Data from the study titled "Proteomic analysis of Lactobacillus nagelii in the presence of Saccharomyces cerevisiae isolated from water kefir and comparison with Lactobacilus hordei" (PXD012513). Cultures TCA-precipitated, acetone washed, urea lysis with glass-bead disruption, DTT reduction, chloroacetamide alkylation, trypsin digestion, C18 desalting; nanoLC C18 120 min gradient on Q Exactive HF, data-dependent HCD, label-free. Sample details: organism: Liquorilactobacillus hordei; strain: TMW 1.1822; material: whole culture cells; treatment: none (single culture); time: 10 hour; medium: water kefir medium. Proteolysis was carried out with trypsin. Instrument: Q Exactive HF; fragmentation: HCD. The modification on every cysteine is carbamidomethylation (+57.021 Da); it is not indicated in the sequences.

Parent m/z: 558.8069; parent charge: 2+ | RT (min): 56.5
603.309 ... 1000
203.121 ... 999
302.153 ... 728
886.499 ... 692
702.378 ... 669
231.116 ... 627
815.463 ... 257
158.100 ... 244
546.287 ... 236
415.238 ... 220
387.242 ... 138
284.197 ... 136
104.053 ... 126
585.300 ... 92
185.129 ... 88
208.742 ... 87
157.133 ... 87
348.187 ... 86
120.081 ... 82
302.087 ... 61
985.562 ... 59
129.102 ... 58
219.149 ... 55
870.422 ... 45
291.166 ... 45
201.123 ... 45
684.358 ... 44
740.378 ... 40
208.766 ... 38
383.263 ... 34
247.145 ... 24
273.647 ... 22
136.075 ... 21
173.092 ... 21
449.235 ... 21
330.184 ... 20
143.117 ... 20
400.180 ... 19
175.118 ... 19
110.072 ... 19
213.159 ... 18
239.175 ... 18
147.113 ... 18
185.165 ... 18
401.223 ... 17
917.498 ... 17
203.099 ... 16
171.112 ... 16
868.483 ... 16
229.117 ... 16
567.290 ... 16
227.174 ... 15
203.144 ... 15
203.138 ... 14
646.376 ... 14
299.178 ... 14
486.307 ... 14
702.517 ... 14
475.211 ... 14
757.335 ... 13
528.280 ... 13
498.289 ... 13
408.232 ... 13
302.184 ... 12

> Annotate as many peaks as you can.
603.309 (y7) | 203.121 (a2) | 302.153 (b3) | 886.499 (y10) | 702.378 (y8) | 231.116 (b2) | 815.463 (y9) | 546.287 (y6) | 415.238 (b4) | 387.242 (a4) | 284.197 (internal VAL) | 104.053 (imm(M)) | 585.300 (y7-H2O) | 185.129 (internal AL) | 157.133 (internal AL-CO) | 348.187 (y4) | 985.562 (y11) | 129.102 (y1-H2O) | 291.166 (y3) | 383.263 (internal VALV) | 273.647 (y6++) | 449.235 (y5) | 143.117 (internal VA-CO) | 400.180 (internal PTGSG) | 213.159 (internal LV) | 147.113 (y1) | 185.165 (internal LV-CO) | 171.112 (internal VA) | 868.483 (y10-H2O) | 528.280 (y6-H2O) | 408.232 (y9++)

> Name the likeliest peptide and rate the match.
MVALVGPTGSGK (confidence 99%)

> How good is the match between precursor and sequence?
Theoretical m/z = 558.8077, thus error = -1.5 ppm.

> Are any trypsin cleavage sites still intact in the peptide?
No missed cleavages.